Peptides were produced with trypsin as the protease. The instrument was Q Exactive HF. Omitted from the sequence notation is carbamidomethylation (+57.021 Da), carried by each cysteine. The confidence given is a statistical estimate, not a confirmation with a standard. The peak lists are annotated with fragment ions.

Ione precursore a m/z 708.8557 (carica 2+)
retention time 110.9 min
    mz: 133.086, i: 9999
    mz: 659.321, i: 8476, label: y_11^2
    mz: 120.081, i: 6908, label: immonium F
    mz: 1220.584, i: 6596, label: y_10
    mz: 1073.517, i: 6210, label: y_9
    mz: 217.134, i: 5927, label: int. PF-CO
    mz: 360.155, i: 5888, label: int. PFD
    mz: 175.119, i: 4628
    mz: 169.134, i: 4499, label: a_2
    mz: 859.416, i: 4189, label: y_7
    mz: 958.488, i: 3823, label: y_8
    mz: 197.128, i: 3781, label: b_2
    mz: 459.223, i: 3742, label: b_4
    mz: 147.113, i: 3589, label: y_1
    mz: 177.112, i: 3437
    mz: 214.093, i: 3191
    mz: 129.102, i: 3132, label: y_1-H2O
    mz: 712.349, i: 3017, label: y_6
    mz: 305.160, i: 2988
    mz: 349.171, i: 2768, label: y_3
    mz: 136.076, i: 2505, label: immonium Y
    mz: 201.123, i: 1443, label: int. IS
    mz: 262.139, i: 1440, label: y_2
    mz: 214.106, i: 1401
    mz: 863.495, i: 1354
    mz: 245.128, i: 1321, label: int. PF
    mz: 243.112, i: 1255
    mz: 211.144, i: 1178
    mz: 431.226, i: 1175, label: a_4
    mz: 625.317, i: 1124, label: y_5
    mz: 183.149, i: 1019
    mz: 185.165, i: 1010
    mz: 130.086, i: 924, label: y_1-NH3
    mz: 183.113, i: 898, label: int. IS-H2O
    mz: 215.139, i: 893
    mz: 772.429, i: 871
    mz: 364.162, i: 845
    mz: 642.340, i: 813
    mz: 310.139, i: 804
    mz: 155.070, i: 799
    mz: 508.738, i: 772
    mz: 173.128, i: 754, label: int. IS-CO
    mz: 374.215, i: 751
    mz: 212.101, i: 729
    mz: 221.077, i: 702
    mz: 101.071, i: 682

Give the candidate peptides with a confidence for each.
VPFDVFSYISDK (high, 99%)

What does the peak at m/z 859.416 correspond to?
The ion observed at m/z 859.416 is y_7. It represents the last 7 residues (FSYISDK), charge 1+.